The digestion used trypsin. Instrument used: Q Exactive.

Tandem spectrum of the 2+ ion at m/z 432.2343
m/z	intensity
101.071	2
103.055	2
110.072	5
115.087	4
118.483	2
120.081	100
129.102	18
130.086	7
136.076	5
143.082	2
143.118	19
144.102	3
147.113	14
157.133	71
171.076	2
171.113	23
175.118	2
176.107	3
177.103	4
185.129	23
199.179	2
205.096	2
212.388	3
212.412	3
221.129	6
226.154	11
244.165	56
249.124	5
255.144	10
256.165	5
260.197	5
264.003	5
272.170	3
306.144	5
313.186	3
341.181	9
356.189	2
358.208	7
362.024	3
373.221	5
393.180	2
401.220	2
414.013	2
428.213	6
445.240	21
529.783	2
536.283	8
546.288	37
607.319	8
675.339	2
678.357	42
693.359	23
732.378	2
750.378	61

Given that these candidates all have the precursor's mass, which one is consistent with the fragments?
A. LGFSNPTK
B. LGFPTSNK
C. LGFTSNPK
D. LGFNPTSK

Result: C, LGFTSNPK. The number of matched b and y ions is 5 for A, 5 for B, 8 for C and 5 for D.

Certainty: 99%
Fragment ions:
ion	m/z
immonium F	120.08
y1-H2O	129.10
y1-NH3	130.09
a2	143.12
y1	147.11
b2	171.11
GF-CO internal	177.10
GF internal	205.10
FT-CO internal	221.13
y2-H2O	226.15
y2	244.17
FT internal	249.12
GFT internal	306.14
y3-NH3	341.18
y3	358.21
b4-H2O	401.22
y4-NH3	428.21
y4	445.24
y5	546.29
y6-H2O	675.34
y6	693.36
y7	750.38